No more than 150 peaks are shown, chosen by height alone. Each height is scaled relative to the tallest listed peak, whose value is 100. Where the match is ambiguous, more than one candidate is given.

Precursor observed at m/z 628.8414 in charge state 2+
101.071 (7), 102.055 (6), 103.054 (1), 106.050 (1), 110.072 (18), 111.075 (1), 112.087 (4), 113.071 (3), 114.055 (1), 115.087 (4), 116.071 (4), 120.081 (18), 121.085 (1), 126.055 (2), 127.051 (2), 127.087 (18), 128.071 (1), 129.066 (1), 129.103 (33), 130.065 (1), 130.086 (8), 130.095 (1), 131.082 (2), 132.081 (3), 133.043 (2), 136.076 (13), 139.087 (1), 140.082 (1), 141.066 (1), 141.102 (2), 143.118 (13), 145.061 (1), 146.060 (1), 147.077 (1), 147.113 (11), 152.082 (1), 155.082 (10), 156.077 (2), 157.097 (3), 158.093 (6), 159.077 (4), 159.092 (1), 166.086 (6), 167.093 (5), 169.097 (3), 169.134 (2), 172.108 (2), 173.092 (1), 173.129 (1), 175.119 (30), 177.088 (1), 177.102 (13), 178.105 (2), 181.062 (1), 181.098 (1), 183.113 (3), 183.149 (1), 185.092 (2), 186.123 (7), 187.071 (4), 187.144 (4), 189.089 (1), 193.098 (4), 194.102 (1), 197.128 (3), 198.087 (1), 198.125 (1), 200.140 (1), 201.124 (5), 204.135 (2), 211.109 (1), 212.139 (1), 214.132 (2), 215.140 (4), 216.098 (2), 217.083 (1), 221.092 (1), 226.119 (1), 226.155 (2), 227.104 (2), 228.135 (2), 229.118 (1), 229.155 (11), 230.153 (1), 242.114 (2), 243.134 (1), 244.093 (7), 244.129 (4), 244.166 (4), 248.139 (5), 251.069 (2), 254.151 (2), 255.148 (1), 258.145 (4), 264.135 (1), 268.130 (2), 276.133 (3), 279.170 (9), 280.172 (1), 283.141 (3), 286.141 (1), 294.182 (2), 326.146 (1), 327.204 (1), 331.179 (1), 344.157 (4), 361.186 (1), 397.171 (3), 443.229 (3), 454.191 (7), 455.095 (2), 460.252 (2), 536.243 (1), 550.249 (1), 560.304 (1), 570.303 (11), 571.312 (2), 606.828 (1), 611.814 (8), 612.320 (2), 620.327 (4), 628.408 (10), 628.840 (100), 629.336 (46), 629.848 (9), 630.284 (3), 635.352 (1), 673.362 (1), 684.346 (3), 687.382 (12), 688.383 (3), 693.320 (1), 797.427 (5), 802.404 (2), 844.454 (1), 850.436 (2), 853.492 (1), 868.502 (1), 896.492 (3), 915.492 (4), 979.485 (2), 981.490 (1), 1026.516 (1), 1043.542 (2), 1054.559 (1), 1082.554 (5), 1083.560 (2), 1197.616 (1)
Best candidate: [+57.0215]-RQLDNIVGER, 0.80
Peak labels: 101.071 = imm. Q; 102.055 = imm. E; 112.087 = imm. R-NH3; 158.093 = y1-NH3; 175.119 = y1; 214.132 = b1; 268.130 = int. VGE-H2O; 286.141 = int. VGE; 327.204 = int. NIV; 344.157 = y3-NH3; 361.186 = y3; 443.229 = y4-NH3; 460.252 = y4; 570.303 = b4; 620.327 = precursor-NH3²⁺; 628.840 = precursor²⁺; 629.336 = precursor²⁺ isotope; 684.346 = b5; 687.382 = y6; 688.383 = y6 isotope; 797.427 = b6; 802.404 = y7; 868.502 = a7; 896.492 = b7; 915.492 = y8; 1026.516 = y9-NH3; 1043.542 = y9; 1054.559 = a9; 1082.554 = b9; 1083.560 = b9 isotope

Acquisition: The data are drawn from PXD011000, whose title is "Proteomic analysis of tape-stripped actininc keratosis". The specimen is from Homo sapiens. Experimental condition: material: skin stratum corneum (tape strip); clinical group: actinic keratosis lesion. Proteins were subjected to digestion with trypsin. MS instrument: Q Exactive | fragmentation: HCD.